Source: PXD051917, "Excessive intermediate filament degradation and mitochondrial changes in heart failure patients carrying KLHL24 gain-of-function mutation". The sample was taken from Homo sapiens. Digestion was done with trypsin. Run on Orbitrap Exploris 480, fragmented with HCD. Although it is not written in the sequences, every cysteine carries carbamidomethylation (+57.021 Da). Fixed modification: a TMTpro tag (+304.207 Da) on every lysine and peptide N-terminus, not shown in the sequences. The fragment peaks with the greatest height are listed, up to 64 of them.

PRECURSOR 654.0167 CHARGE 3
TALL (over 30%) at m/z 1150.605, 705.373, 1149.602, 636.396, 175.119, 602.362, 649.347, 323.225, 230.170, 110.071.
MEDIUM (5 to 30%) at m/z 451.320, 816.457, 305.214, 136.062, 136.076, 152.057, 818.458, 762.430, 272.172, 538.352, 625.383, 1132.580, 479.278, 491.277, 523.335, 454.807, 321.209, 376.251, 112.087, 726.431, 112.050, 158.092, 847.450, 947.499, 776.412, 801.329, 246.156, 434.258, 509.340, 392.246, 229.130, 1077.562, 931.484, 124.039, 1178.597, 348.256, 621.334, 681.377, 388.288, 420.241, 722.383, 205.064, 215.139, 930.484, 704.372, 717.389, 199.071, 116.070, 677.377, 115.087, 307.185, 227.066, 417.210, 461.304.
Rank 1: SSPELEDTATSSK
How sure: 99%
Lower-ranked matches: nothing close
Mods: only the fixed ones
Elemental formula: C70[13C]14H140N16[15N]4O32
Share of listed intensity explained: 19%
Source protein: Proliferation marker protein Ki-67 (MKI67, P46013)
Taxon: Homo sapiens
Assignments:
b4 705.373
y1 451.320
tag ion 305.214
b5 818.458
y2 538.352
y3 625.383
b2 479.278
y4 726.431
b6 947.499
b1 392.246
a4 677.377